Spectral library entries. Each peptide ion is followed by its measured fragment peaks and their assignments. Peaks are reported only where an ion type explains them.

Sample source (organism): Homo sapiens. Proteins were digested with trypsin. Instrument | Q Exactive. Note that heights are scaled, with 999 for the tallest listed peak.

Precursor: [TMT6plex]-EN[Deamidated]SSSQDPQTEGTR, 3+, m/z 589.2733
[112.09,106] immonium R-NH3
[158.09,279] y1-NH3
[159.08,55] int GT
[175.12,533] y1
[198.09,84] int SQ-H2O
[198.12,61] int PQ-CO
[216.10,89] int SQ
[226.12,236] int PQ
[230.17,384] whole tag
[244.09,60] int QD
[316.16,67] y3-NH3
[331.22,204] a1
[333.19,285] y3
[359.21,411] b1
[386.18,65] y7-NH3++
[394.70,65] y7++
[462.23,121] y4
[474.24,999] b2
[543.26,149] b3-H2O
[561.27,354] b3
[563.28,422] y5
[620.31,126] a4
[630.29,220] b4-H2O
[648.30,264] b4
[673.33,97] y6-H2O
[674.31,203] y6-NH3
[691.33,235] y6
[707.34,106] a5
[717.32,112] b5-H2O
[735.34,123] b5
[770.38,115] y7-H2O
[771.36,54] y7-NH3
[788.39,919] y7
[978.42,140] b7
Estimated probability: 99%

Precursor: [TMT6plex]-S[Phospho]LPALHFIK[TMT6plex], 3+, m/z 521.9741
[110.07,999] immonium H
[120.08,109] immonium F
[230.17,654] whole tag
[257.14,46] int HF-CO
[285.13,44] int HF
[376.27,369] y1
[387.25,37] y4++
[397.17,93] b1
[412.27,256] b2-H3PO4
[489.36,310] y2
[510.25,40] b2
[580.36,147] b4-H3PO4
[636.43,302] y3
[650.34,31] a4
[678.34,128] b4
[693.45,74] b5-H3PO4
[763.43,50] a5
[773.49,47] y4
[791.42,110] b5
Estimated probability: 99%

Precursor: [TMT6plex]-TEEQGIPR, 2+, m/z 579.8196
[112.09,154] immonium R-NH3
[157.11,67] y1-H2O
[158.09,304] y1-NH3
[175.12,717] y1
[186.09,53] int QG
[230.17,546] whole tag
[241.08,61] int EE-H2O
[255.14,551] y2-NH3
[259.09,57] int EE
[272.17,385] y2
[303.22,82] a1
[331.22,229] b1
[432.26,74] a2
[442.28,109] y4
[444.17,52] int EEQG
[460.26,242] b2
[561.31,130] a3
[570.33,255] y5
[589.30,340] b3
[689.36,119] a4
[699.38,184] y6
[717.36,353] b4
[746.38,88] a5
[774.38,999] b5
[828.42,101] y7
[859.47,239] a6
[887.46,135] b6
Estimated probability: 99%